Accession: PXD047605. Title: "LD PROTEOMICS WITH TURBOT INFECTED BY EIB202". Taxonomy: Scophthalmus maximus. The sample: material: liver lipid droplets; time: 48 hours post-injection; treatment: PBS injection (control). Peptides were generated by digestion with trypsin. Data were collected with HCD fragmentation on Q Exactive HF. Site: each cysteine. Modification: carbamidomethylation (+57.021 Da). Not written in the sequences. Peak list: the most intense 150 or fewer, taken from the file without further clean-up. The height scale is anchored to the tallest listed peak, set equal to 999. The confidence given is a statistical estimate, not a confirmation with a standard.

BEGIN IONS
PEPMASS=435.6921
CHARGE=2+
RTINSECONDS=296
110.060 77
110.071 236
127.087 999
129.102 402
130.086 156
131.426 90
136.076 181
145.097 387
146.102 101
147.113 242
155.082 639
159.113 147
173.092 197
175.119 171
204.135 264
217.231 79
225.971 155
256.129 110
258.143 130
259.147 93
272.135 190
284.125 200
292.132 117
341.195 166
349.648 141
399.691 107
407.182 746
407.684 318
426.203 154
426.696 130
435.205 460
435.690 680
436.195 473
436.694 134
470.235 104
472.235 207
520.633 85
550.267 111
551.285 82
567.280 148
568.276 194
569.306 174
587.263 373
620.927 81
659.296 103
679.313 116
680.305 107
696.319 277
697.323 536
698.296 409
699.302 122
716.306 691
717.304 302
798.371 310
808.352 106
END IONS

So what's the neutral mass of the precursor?
That works out to 869.370 Da: (m/z − 1.00728) × 2.

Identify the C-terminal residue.
K, lysine.

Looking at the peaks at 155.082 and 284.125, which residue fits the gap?
gap=129.043; residue=glutamate (E); residue mass=129.043

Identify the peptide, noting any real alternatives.
GPEDMHGK
Assignment confidence: almost certain
Alternatives: none

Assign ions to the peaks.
[(127.09, "a2"), (407.18, "y7++"), (716.31, "y6"), (155.08, "b2"), (698.30, "y6-H2O"), (129.10, "y1-H2O"), (587.26, "y5"), (407.68, "y7++ isotope"), (717.30, "y6 isotope"), (204.14, "y2"), (147.11, "y1"), (110.07, "imm H"), (472.24, "y4"), (284.13, "b3"), (341.20, "y3"), (130.09, "y1-NH3"), (349.65, "y6-H2O++"), (699.30, "y6-H2O isotope"), (256.13, "a3")]

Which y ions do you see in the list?
y1, y2, y3, y4, y5, y6 and y7.